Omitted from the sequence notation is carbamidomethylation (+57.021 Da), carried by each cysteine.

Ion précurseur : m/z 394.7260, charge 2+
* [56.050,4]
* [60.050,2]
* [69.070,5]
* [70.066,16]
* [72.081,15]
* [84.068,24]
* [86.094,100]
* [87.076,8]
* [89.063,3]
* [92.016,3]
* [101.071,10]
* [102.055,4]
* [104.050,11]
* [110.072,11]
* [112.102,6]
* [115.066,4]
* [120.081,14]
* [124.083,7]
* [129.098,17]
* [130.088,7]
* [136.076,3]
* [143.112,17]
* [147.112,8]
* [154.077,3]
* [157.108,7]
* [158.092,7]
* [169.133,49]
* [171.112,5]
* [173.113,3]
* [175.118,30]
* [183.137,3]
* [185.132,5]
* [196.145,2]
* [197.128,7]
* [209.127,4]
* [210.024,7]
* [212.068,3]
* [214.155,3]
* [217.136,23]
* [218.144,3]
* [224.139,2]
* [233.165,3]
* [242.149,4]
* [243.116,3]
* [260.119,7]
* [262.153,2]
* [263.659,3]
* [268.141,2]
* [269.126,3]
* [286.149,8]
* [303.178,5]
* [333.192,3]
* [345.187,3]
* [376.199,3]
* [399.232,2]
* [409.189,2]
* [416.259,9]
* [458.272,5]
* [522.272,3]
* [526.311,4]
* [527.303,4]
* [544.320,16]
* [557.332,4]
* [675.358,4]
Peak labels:
| m/z | ion |
|---|---|
| 175.118 | y_1 |
| 416.259 | y_4 |
| 544.320 | y_5 |
| 157.108 | y_1-H2O |
| 158.092 | y_1-NH3 |
| 399.232 | y_4-NH3 |
| 527.303 | y_5-NH3 |
| 217.136 | a_2 |
| 242.149 | internal GAL |
| 86.094 | L/I immonium |
| 101.071 | Q immonium |
| 104.050 | M immonium |
Sequence: MIQGALR
Confidence: 0.90
Monoisotopic mass: 787.4374 Da
Precursor error: +0.0 ppm
Protein's organism: Mus musculus
Precursor neutral mass: 787.437 Da

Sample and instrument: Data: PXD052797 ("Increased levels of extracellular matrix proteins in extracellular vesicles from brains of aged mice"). This one is from Mus musculus. The study asks how aging changes the amount and protein cargo of extracellular vesicles in the mouse brain. EV fractions were isolated from hemibrains of 4-, 12- and 22-month-old mice (6 per age, both sexes) and profiled by label-free proteomics. Sample details: strain: C57BL/6J; material: brain extracellular vesicles. The digest was prepared with trypsin. Data acquired on Q Exactive HF.